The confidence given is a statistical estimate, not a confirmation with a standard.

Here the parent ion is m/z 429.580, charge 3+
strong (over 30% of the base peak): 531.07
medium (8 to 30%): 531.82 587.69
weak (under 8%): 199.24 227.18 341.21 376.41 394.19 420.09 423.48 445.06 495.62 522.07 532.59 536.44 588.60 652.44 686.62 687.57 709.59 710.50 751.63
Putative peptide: LLATHPFFNVK, probability 0.99
Monoisotopic mass: 1285.7183 Da
Cleavages seen: 4 of 10
Stretches of unproven order: T4-H5, P6-K11
Peak labels: y9^2 at 531.07, y10^2 at 587.69, a2 at 199.24, b2 at 227.18, y6^2 at 376.41, y8^2 at 495.62, b5 at 536.44

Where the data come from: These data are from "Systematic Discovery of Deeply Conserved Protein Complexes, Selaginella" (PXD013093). Sample: Selaginella moellendorffii. Conditions of this sample: run type: fraction series; material: green tissue; extract: native protein extract, size exclusion chromatography; fraction: SEC fraction 26. Protein digestion was performed with trypsin. Recorded on Orbitrap Fusion Lumos. The fragment scans are low resolution (about ±0.5 m/z).